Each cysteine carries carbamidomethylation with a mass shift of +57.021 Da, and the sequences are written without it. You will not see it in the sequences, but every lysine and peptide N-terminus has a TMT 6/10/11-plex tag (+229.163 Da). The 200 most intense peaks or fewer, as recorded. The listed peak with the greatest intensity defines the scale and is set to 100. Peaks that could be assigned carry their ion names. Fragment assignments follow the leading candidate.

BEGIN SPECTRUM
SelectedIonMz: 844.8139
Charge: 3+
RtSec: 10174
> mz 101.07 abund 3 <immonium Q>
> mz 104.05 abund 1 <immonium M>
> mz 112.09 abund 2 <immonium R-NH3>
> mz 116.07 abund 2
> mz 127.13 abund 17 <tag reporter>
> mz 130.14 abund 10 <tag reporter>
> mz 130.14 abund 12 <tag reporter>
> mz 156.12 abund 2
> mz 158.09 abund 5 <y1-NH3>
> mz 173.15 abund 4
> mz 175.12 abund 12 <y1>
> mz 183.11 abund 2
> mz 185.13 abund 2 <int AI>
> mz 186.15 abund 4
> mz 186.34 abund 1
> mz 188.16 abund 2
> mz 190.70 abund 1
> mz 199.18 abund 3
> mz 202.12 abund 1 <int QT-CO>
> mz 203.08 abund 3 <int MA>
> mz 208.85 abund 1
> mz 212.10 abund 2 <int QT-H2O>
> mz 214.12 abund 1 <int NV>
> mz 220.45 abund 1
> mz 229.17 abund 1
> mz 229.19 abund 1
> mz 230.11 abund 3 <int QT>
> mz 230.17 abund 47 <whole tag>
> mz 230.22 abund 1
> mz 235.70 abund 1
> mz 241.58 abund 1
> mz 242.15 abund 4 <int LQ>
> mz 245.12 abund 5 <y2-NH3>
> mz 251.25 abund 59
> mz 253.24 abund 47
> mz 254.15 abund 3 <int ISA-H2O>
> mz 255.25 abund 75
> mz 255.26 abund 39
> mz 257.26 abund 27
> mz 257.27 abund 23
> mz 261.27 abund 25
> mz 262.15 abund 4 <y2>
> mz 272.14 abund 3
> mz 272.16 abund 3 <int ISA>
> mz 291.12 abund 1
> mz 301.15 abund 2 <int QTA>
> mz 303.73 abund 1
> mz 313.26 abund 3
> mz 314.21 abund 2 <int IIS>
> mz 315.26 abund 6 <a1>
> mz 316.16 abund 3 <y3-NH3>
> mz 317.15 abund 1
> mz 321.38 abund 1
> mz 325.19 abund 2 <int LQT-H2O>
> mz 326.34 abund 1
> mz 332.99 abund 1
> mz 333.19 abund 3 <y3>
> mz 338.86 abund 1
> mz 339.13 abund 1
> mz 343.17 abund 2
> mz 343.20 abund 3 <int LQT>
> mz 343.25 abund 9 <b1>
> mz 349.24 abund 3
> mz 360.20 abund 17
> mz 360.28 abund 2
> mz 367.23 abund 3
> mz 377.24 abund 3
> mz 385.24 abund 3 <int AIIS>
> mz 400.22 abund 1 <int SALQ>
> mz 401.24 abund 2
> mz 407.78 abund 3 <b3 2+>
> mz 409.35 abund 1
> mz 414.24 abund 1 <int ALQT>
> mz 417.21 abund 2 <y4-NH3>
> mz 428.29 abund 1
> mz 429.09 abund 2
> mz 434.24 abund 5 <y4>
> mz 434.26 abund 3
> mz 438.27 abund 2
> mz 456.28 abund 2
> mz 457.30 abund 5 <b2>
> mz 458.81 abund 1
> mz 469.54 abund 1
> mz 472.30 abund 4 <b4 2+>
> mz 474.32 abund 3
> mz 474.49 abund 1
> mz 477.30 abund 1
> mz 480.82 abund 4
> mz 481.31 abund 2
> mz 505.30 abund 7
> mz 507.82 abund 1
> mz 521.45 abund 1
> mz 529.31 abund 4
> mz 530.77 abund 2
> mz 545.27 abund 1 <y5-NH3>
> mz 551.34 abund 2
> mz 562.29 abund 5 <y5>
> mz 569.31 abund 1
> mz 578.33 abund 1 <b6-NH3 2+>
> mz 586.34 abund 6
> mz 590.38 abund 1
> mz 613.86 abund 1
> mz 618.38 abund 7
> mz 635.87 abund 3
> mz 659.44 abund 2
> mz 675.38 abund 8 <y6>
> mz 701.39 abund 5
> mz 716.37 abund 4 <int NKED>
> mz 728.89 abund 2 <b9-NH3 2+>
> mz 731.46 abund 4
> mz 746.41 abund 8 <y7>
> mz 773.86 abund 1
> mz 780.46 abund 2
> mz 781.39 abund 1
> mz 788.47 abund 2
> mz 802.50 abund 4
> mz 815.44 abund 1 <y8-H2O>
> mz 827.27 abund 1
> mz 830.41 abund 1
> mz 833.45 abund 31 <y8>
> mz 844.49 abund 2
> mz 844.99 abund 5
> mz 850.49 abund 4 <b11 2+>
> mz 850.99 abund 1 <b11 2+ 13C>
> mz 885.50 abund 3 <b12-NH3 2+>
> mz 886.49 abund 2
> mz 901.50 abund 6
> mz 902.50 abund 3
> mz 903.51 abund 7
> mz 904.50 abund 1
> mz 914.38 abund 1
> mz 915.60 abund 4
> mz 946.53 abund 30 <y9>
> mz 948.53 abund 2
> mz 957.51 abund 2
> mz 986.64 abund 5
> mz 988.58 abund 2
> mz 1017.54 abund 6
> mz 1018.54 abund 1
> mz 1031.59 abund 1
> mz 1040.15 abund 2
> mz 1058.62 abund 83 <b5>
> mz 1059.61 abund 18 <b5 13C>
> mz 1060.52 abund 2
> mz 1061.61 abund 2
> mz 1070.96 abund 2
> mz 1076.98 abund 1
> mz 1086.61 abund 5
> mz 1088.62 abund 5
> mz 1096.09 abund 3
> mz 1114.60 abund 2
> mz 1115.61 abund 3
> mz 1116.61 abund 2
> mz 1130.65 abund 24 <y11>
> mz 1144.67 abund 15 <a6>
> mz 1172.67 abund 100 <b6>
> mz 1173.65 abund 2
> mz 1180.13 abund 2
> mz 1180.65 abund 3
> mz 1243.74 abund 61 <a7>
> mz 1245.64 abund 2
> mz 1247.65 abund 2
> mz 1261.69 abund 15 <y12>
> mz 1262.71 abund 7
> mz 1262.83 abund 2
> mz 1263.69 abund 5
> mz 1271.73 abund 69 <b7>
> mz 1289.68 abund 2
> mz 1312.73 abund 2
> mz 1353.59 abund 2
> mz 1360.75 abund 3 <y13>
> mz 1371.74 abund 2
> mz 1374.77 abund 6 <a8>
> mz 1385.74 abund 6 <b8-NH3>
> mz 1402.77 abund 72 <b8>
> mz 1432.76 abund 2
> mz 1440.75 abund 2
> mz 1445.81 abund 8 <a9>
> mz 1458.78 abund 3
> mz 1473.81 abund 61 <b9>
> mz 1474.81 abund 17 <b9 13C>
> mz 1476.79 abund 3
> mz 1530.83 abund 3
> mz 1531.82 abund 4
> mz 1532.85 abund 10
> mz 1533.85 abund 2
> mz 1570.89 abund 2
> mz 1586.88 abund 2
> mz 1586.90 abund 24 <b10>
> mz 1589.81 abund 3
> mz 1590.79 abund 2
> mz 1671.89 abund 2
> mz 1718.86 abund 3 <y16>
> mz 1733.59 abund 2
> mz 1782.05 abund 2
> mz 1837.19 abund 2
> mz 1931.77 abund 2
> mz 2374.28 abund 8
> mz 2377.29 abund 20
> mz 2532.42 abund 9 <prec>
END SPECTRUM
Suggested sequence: INKEDNVMAIISALQTASR 0.99
Mods: only the fixed ones
Chemical formula: C103[13C]8H192N28[15N]2O34S
Calculated monoisotopic mass: 2531.4147 Da
Precursor mass error: +2.0 ppm
Explained intensity: 58%
Cleavages seen: 18 of 18
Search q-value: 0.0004
Order not shown by the fragments: none

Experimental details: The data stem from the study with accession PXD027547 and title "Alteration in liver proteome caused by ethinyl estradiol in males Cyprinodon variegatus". The sample was obtained from Cyprinodon variegatus. Sample conditions: run type: fraction series; material: liver; sex: male; TMT mix: 5 ethinyl estradiol 100 ng/L pools and 5 solvent control (DMSO) pools; time: 7 days exposure. The enzyme used for digestion was trypsin. MS instrument: LTQ Orbitrap Elite.